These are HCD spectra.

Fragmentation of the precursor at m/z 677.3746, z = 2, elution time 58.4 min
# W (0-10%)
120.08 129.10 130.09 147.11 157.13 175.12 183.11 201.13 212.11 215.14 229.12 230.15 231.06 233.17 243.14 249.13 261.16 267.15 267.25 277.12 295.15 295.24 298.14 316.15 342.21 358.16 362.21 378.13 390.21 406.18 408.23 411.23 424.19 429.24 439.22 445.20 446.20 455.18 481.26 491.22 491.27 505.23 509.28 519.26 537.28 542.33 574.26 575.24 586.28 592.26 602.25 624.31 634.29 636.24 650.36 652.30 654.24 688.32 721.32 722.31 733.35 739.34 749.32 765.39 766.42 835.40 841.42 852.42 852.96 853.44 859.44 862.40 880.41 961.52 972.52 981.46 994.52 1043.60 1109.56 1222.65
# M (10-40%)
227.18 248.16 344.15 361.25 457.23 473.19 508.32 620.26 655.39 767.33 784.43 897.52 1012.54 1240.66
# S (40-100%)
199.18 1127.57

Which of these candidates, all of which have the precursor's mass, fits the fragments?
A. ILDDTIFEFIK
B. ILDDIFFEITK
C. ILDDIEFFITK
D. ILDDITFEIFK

Answer: C, ILDDIEFFITK.

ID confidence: 99%
Annotation:
* 120.08 = F immonium
* 129.10 = y1-H2O
* 130.09 = y1-NH3
* 147.11 = y1
* 199.18 = a2
* 201.13 = int. LD-CO
* 215.14 = int. IT
* 227.18 = b2
* 229.12 = int. LD
* 230.15 = y2-H2O
* 231.06 = int. DD
* 233.17 = int. FI-CO
* 243.14 = int. IE
* 248.16 = y2
* 249.13 = int. EF-CO
* 261.16 = int. FI
* 267.15 = int. FF-CO
* 277.12 = int. EF
* 295.15 = int. FF
* 342.21 = b3
* 344.15 = int. LDD
* 358.16 = int. DIE
* 361.25 = y3
* 362.21 = int. FIT
* 390.21 = int. IEF
* 406.18 = int. EFF-H2O
* 408.23 = int. FFI
* 424.19 = int. EFF
* 429.24 = a4
* 439.22 = b4-H2O
* 457.23 = b4
* 473.19 = int. DDIE
* 505.23 = int. DIEF
* 508.32 = y4
* 537.28 = int. IEFF
* 655.39 = y5
* 766.42 = y6-H2O
* 784.43 = y6
* 897.52 = y7
* 1012.54 = y8
* 1109.56 = y9-H2O
* 1127.57 = y9
* 1222.65 = y10-H2O
* 1240.66 = y10